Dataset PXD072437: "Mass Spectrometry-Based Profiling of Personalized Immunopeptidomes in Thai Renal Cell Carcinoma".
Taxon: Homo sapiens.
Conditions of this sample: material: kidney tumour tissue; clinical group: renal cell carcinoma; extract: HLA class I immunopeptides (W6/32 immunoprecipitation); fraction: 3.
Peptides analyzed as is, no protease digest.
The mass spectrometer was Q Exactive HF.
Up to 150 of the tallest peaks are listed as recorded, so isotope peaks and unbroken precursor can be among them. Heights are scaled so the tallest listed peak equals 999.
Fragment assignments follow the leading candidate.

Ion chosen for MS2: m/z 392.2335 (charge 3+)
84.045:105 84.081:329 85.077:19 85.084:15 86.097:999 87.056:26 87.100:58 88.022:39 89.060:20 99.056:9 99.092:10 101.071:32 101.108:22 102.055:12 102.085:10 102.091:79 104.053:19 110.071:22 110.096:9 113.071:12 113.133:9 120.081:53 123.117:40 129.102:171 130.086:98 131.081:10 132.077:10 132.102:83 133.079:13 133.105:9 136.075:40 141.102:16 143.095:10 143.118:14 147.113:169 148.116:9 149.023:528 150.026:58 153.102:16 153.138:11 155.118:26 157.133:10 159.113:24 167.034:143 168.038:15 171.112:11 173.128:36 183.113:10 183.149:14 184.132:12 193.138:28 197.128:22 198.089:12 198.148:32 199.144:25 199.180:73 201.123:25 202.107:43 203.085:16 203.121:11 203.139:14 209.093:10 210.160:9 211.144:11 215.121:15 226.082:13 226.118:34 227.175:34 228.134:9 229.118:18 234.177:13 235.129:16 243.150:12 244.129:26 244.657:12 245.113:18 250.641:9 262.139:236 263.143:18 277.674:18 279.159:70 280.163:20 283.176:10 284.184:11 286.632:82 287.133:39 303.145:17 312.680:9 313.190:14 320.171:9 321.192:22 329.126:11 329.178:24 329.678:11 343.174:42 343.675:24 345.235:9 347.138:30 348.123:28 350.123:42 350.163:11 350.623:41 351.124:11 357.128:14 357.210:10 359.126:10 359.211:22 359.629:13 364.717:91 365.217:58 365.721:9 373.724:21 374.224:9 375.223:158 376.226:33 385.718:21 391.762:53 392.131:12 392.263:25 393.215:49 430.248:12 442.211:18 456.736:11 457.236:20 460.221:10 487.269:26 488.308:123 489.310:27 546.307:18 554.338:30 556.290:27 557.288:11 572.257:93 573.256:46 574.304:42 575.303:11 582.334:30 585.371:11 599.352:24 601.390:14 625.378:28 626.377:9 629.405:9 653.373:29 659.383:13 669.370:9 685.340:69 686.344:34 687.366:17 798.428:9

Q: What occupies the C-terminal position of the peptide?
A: That is lysine (K).

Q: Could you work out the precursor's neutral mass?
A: Multiplying (m/z − 1.00728) by 3 gives a neutral mass of 1173.679 Da.

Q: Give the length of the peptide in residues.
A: Residue count: 11.

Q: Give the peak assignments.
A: y1 +K = 147.113, y2 +D = 262.139, y3 +L = 375.223, y4 +L = 488.308, y4(2+) = 244.657, y5 +L = 601.390, b3 +KVM = 359.211, b4 +A = 430.248, b5 +G = 487.269, b6 +S = 574.304, y1-18 = 129.102, y1-17 = 130.086, y2-18 = 244.129, y2-17 = 245.113, y3-18 = 357.210, b2-18 = 210.160, b2-17 = 211.144, b6-18 = 556.290, b7-18 = 669.370, a1 = 101.108, a6 = 546.307, internal AGSL = 329.178, internal MAGS = 347.138, immonium K-17 = 84.081, immonium L/I = 86.097, immonium M = 104.053, immonium K-17+i = 85.084, immonium L/I+i = 87.100, y1+i = 148.116, y2+i = 263.143, y3+i = 376.226, y4+i = 489.310, b6-18+i = 557.288, b6+i = 575.303

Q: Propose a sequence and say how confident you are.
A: {"KVMAGSLLLDK": "almost certain, 99%"}

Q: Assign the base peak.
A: m/z 86.097 is labelled immonium L/I, which refers to the immonium ion of leucine or isoleucine.

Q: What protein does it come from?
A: Cytoplasmic FMR1-interacting protein 1 (CYFIP1, Q7L576), residues 715 to 725.

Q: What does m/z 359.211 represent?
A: The peak at m/z 359.211 is assigned to b3, which represents the first 3 residues (KVM), charge 1+.

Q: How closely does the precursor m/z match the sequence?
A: The computed m/z is 392.2337; the error is therefore -0.4 ppm.